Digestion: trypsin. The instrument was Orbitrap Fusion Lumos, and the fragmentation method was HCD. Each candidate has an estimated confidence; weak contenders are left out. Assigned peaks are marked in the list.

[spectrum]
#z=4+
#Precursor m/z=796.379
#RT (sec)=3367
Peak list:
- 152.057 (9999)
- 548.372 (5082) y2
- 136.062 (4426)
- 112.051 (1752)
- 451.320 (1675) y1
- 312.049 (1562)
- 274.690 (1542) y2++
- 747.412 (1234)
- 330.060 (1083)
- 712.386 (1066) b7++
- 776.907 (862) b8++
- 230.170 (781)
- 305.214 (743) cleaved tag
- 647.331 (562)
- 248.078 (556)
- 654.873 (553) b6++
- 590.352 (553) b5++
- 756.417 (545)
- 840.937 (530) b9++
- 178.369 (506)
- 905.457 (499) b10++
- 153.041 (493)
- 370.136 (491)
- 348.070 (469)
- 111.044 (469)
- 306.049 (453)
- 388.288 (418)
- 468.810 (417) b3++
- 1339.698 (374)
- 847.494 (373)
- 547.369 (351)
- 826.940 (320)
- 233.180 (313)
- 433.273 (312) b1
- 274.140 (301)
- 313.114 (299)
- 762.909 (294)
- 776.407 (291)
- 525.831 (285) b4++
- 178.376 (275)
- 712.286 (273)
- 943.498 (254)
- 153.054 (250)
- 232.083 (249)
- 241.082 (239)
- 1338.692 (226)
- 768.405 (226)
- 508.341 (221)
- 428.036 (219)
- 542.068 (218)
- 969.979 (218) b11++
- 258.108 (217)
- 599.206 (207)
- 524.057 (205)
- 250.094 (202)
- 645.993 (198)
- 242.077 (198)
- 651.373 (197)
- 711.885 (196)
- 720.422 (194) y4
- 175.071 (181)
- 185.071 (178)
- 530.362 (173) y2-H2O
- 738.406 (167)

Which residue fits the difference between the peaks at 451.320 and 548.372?
The gap equals 97.052 and corresponds to proline (P), which has a residue mass of 97.053.

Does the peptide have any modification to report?
Yep: a TMTpro tag on the N-terminus, a TMTpro tag on K2, phosphorylation on S17 and a TMTpro tag on K21.

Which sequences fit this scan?
[TMTpro]-QK[TMTpro]ANEEDEQEEGGDGAS[Phospho]GDPK[TMTpro]
Match probability: 0.99

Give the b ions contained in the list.
b1, b3, b4, b5, b6, b7, b8, b9, b10 and b11.

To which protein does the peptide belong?
28 kDa heat- and acid-stable phosphoprotein (Pdap1, Q3UHX2), residues 32 to 52.

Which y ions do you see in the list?
y1, y2 and y4.